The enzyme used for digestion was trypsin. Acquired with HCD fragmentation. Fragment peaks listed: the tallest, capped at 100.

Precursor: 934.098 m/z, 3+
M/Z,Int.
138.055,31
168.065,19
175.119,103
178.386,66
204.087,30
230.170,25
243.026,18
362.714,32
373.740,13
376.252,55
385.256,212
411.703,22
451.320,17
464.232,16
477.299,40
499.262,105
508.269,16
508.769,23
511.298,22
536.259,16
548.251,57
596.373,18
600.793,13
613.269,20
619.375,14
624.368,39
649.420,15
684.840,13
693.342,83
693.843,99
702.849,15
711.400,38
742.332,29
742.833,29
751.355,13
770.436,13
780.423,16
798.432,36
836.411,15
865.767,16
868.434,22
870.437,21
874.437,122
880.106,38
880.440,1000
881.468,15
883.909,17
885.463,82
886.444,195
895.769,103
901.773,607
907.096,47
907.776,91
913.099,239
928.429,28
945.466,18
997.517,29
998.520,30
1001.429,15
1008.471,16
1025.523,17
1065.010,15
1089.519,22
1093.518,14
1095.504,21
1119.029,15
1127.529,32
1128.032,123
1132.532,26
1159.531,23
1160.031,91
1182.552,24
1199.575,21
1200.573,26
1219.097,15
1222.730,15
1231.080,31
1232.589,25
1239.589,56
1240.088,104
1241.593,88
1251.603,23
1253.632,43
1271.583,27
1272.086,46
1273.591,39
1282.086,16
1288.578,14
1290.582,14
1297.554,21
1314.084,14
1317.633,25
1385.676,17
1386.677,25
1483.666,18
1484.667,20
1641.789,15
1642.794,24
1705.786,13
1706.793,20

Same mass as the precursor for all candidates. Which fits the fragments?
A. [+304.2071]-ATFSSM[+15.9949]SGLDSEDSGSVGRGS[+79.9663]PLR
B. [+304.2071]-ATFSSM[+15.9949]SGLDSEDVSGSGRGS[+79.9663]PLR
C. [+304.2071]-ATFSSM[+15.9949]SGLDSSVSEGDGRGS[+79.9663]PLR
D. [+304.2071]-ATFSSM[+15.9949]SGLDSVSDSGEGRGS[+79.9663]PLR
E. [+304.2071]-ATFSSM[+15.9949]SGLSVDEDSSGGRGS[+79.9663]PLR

D; [+304.2071]-ATFSSM[+15.9949]SGLDSVSDSGEGRGS[+79.9663]PLR. b and y ions matched: 15 for A, 14 for B, 14 for C, 18 for D and 12 for E.

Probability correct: 0.99
Peak annotations: y3 at 385.256; y10-H3PO4++ at 499.262; y1 at 175.119; y14-H3PO4++ M+1 at 693.843; y14-H3PO4++ at 693.342; y10++ at 548.251; b1 at 376.252; b10-CH4SO at 1253.632; b2 at 477.299; b3 at 624.368; b4 at 711.400; b5 at 798.432; y7-H3PO4++ at 362.714; y10-H3PO4 M+1 at 998.520; y14++ M+1 at 742.833; y14++ at 742.332; y10-H3PO4 at 997.517; y12-H3PO4 M+1 at 1200.573; y14-H3PO4 M+1 at 1386.677; b10 at 1317.633; b14-CH4SO M+1 at 1642.794; b21-H3PO4++ at 1159.531; b8 at 1089.519; y7++ at 411.703; y5-H3PO4 at 511.298; y12-H3PO4 at 1199.575; y12 at 1297.554; y10 at 1095.504; y14 M+1 at 1484.667; b14 M+1 at 1706.793; b6 at 945.466; a3 at 596.373; y14 at 1483.666; b8-CH4SO at 1025.523; y14-H3PO4 at 1385.676; y9 at 1008.471; b5-H2O at 780.423; b14-CH4SO at 1641.789; b6-CH4SO at 881.468; a5 at 770.436; b14 at 1705.786